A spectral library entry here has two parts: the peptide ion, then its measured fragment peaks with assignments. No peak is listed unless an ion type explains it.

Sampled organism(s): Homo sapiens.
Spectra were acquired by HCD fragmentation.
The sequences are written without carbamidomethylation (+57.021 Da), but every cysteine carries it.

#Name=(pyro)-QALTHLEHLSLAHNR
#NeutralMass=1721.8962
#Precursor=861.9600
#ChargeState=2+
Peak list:
- 110.072   50% = immonium H
- 112.087   2% = immonium R-NH3
- 175.120   26% = y1
- 211.120   5% = int(TH-CO)
- 239.116   5% = int(TH)
- 251.150   16% = int(HL)
- 272.138   5% = y2-NH3
- 289.163   16% = y2
- 352.201   4% = int(LTH)
- 380.195   8% = b7-NH3^2
- 397.207   5% = b4
- 409.196   6% = y3-NH3
- 426.224   24% = y3
- 497.259   35% = y4
- 506.275   52% = a5
- 516.261   32% = b5-H2O
- 517.258   7% = int(HLEH)
- 534.269   87% = b5
- 610.347   17% = y5
- 619.357   24% = a6
- 647.358   44% = b6
- 663.860   8% = y11^2
- 680.349   6% = y6-NH3
- 697.376   76% = y6
- 714.378   8% = y12^2
- 776.398   50% = b7
- 810.463   69% = y7
- 852.957   9% = prec-H2O^2
- 853.449   16% = prec-NH3^2
- 885.466   7% = a8
- 913.460   26% = b8
- 947.521   88% = y8
- 1026.539   19% = b9
- 1058.552   16% = y9-H2O
- 1059.539   16% = y9-NH3
- 1076.562   100% = y9
- 1189.649   52% = y10
- 1208.642   16% = b11-H2O
$$$$
ID confidence: firm, 99%

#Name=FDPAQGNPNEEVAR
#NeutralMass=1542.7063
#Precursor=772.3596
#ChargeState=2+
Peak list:
- 120.081   13% = immonium F
- 141.102   16% = int(PA-CO)
- 143.118   7% = int(VA-CO)
- 169.097   21% = int(PA)
- 171.113   3% = int(VA)
- 175.119   14% = y1
- 185.092   3% = int(DP-CO)
- 186.088   3% = int(QG)
- 200.103   4% = int(AQ)
- 213.088   5% = int(DP)
- 235.108   6% = a2
- 246.157   7% = y2
- 263.103   7% = b2
- 284.124   8% = int(DPA)
- 297.156   28% = int(PAQ)
- 345.224   6% = y3
- 354.177   5% = int(PAQG)
- 360.156   5% = b3
- 407.707   6% = y7^2
- 412.182   5% = int(DPAQ)
- 431.189   6% = b4
- 468.220   11% = int(PAQGN)
- 474.268   8% = y4
- 548.261   6% = y10-H2O^2
- 557.268   6% = y10^2
- 559.252   7% = b5
- 592.783   3% = y11^2
- 603.307   5% = y5
- 616.273   4% = b6
- 632.801   16% = y12-NH3^2
- 641.313   67% = y12^2
- 717.355   5% = y6
- 730.313   5% = b7
- 797.383   5% = y7-NH3
- 814.405   100% = y7
- 911.421   3% = y8-NH3
- 928.452   22% = y8
- 985.469   95% = y9
- 1095.520   6% = y10-H2O
- 1096.505   15% = y10-NH3
- 1113.530   41% = y10
- 1184.565   22% = y11
- 1281.618   14% = y12
$$$$
ID confidence: firm, 99%